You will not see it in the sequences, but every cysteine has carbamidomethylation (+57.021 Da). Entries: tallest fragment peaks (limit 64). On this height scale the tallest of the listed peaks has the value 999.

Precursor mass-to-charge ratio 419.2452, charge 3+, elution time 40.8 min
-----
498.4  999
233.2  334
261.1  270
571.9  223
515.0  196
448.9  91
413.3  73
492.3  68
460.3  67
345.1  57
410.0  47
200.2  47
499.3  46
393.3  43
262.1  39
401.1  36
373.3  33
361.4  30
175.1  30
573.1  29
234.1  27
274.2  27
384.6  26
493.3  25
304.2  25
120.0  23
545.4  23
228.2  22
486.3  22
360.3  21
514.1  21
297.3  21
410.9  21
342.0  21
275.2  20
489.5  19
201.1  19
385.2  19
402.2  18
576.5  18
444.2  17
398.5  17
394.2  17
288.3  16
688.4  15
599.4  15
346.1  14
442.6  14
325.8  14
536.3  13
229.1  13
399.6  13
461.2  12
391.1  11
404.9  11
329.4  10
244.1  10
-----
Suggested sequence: LFVAHDLSVVR (prob. 99%)
Mods: none; Formula: C58H94N16O15; Bonds covered: 7 of 10; Observed mass: 1254.714 Da; Specificity: one end was not made by the enzyme; Order not fixed by the main ion series: A4-L7
Labelled peaks: 120.0 F immonium; 175.1 y1; 233.2 a2; 261.1 b2; 274.2 y2; 360.3 b3; 373.3 y3; 448.9 y8(2+); 460.3 y4; 461.2 y4 M+1; 498.4 y9(2+); 571.9 y10(2+)

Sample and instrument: The sample was taken from Cutibacterium granulosum DSM 20700. The protein sample was treated with trypsin for digestion. The peptide ions were fragmented by CID; the mass spectrometer was Orbitrap Fusion Lumos. MS2 resolution: low (0.5 m/z tolerance).